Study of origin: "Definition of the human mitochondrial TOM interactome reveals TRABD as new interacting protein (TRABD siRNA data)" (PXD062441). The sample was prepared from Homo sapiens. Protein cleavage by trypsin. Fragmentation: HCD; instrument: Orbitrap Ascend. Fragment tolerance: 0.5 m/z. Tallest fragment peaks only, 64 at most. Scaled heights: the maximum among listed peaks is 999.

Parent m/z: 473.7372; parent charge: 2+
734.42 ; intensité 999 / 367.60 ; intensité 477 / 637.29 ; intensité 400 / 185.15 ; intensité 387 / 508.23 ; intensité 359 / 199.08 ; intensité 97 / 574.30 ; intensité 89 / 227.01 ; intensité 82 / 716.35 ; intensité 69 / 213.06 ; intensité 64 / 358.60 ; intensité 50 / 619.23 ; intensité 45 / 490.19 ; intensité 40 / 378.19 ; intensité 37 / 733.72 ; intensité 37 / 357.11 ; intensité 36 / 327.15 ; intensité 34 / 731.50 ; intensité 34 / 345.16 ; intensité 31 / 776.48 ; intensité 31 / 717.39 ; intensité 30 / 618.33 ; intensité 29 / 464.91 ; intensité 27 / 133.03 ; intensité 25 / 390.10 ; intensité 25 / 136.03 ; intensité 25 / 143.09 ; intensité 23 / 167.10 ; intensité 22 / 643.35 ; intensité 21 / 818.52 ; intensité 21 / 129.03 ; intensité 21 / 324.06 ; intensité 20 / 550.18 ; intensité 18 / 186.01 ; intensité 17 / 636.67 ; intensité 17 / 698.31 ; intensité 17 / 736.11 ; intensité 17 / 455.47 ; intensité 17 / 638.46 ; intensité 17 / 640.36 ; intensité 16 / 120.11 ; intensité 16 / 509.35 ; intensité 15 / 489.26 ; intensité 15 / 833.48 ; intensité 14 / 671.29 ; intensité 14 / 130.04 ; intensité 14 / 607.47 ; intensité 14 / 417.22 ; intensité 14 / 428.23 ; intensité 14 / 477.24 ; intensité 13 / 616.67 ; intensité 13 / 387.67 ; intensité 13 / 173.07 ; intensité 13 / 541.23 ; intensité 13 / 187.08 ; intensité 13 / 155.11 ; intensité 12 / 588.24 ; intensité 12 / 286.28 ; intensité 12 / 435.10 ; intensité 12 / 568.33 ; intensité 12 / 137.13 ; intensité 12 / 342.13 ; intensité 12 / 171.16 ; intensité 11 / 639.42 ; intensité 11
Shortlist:
1) VIPEYC[Carbamidomethyl]R[Label:13C(6)15N(4)] (98%)
Monoisotopic mass: 945.4618 Da
Mass error: -2.0 ppm
Share of listed intensity explained: 75%
Cleavages seen: 4 of 6
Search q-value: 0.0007
Protein's organism: Homo sapiens
Residues whose order the peaks leave open: V1-I2, C6-R7
Fragment ions:
- imm(Y), 136.03
- y1-H2O, 167.10
- y1 or a2, 185.15
- b2, 213.06
- y2-H2O, 327.15
- y2, 345.16
- y5++, 367.60
- precursor-H2O++, 464.91
- y3-H2O, 490.19
- y3, 508.23
- y3 M+1, 509.35
- a5, 574.30
- y4-H2O, 619.23
- y4, 637.29
- y4 M+1, 638.46
- y5-H2O, 716.35
- y5, 734.42